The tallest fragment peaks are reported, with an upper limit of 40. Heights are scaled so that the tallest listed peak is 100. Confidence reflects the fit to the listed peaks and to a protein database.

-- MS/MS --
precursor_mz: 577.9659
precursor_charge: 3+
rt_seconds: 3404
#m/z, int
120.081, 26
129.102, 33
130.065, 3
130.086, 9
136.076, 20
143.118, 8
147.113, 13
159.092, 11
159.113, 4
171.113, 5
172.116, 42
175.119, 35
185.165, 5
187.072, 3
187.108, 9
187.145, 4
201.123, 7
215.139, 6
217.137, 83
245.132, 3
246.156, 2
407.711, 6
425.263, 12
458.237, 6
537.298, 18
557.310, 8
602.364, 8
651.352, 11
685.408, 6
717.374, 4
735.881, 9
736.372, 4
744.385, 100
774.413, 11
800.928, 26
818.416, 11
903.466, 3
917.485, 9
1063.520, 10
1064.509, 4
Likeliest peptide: MIGEIDRVTYEHLR
Chance of being right: 0.99
PTMs: none
Molecular formula: C75H122N22O23S
Calculated mass: 1730.8774 Da
Error: -0.9 ppm
Bond coverage: 9 of 13
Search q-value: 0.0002
Stretches of unproven order: G3-E4, I5-D6, Y10-E11, H12-L13
Peak assignments:
136.076 → Y immonium
143.118 → int. IG-CO
171.113 → int. IG
175.119 → y1+
187.072 → int. GE
201.123 → int. VT
217.137 → a2+
245.132 → b2+
425.263 → y3+
537.298 → y8++
651.352 → y10++
717.374 → y5+
744.385 → y12++
800.928 → y13++
818.416 → y6+
917.485 → y7+

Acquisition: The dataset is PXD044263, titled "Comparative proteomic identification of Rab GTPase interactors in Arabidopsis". Species sampled: Arabidopsis thaliana. Conditions of this sample: strain: Col-0; material: roots; treatment: naphthyl acetic acid; dose: 5 µM; time: 3 days after treatment (17 days growth); medium: 0.3x Murashige and Skoog, 1% sucrose, liquid; extract: anti-GFP co-immunoprecipitation of crosslinked microsomes. Peptides were generated by digestion with trypsin. The measurements were made on Q Exactive.